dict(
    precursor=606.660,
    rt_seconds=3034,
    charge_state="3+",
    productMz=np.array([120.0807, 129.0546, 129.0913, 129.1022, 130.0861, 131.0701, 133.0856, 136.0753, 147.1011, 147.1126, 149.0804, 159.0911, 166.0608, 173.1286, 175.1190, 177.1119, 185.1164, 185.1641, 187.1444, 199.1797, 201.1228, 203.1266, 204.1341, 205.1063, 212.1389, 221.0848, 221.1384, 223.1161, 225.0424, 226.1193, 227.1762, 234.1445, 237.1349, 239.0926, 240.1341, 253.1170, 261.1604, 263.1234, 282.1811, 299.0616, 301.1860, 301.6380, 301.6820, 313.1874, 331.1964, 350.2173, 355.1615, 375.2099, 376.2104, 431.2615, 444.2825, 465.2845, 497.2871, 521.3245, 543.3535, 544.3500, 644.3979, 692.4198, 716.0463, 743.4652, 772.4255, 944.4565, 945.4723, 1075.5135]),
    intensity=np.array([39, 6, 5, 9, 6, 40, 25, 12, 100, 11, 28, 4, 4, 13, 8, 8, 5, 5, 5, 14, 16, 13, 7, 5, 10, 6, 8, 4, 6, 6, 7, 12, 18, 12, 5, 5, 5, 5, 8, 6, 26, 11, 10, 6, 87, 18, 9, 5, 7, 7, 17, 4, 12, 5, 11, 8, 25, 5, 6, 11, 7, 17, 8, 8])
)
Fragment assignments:
147.1126	y1
234.1445	y2
331.1964	y3
444.2825	y4
543.3535	y5
644.3979	y6
743.4652	y7
237.1349	b2
350.2173	b3
497.2871	b4
944.4565	b8
1075.5135	b9
129.1022	y1-H2O
130.0861	y1-NH3
313.1874	y3-H2O
120.0807	Imm-F
Leading candidate: VHIFFQDGMVTVIPSK
P(correct): 99%
Modifications: none
Elemental formula: C85H132N20O22S
Intensity explained: 36%
Cleavages seen: 11 of 15
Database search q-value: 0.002
From protein: Mucin-2 (Fcgbpl1, E9PVG8)
Location: 2470-2485
Protein's organism: Mus musculus

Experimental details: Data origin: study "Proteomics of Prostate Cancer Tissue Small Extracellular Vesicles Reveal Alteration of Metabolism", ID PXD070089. This one is from Mus musculus. Sample conditions: material: prostate tissue small extracellular vesicles; extract: ultracentrifugation with iodixanol density cushion. Protein cleavage by trypsin. Spectra were acquired by HCD fragmentation; the instrument was Q Exactive HF.